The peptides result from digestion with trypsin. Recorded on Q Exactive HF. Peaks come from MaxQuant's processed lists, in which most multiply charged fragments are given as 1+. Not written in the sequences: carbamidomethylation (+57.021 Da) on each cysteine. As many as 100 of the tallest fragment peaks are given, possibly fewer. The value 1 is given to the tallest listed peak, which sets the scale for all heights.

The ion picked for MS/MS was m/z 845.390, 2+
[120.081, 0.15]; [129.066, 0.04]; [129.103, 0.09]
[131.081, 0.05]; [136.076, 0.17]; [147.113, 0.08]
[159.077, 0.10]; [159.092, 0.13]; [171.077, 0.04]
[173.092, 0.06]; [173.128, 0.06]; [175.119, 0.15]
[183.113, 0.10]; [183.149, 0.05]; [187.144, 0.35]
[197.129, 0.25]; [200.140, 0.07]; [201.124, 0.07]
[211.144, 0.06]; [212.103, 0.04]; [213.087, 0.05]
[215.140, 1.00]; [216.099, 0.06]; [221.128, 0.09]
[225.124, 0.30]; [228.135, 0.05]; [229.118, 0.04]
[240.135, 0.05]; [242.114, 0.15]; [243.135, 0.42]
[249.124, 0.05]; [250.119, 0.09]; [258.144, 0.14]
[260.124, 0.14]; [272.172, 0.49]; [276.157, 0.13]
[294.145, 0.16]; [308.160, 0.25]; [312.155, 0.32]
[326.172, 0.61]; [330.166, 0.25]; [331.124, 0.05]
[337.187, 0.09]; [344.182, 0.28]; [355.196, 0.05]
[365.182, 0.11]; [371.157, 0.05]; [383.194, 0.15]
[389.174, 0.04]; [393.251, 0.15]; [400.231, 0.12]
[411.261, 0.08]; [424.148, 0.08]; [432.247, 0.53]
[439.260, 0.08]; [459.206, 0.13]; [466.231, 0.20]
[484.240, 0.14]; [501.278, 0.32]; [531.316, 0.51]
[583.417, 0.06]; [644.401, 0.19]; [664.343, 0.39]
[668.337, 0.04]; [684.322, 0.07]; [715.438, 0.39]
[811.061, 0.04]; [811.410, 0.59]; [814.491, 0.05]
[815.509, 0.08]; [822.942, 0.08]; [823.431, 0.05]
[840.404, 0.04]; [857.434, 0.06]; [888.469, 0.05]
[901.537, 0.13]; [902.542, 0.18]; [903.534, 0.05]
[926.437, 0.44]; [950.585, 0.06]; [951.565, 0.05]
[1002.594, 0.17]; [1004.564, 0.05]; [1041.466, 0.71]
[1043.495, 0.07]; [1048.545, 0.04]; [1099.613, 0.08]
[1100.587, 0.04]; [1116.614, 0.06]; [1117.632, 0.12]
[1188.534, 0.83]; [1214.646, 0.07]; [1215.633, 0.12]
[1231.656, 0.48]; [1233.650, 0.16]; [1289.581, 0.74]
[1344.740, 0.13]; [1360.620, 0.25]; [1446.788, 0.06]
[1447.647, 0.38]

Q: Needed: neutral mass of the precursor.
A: Take the m/z, subtract 1.00728, multiply what remains by 2, and you get 1688.765 Da.

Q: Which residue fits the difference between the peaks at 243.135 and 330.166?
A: With a residue mass of 87.032, serine (S) matches the gap of 87.031.

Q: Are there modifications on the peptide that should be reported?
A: No, there is none to report.

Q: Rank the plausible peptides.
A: ELSATFDDFYTQPR (prob. 99%)

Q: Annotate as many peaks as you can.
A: 175.119 = y1, 272.172 = y2, 400.231 = y3, 501.278 = y4, 664.343 = y5, 811.410 = y6, 926.437 = y7, 1041.466 = y8, 1188.534 = y9, 1289.581 = y10, 1360.620 = y11, 1447.647 = y12, 243.135 = b2, 330.166 = b3, 225.124 = b2-H2O, 312.155 = b3-H2O, 383.194 = b4-H2O, 484.240 = b5-H2O, 215.140 = a2, 131.081 = int. SA-CO, 159.077 = int. SA, 173.092 = int. AT, 173.128 = int. LS-CO, 183.113 = int. LS-H2O, 201.124 = int. LS, 221.128 = int. TF-CO, 242.114 = int. SAT-H2O, 249.124 = int. TF, 260.124 = int. SAT, 120.081 = imm F, 136.076 = imm Y

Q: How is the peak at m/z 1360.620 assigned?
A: The peak at m/z 1360.620 comes from y11, that is, the last 11 residues (ATFDDFYTQPR), charge 1+.

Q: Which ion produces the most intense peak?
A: Peak m/z 215.140 -> a2: the first 2 residues (EL), charge 1+, minus CO.

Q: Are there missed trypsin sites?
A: No site was missed.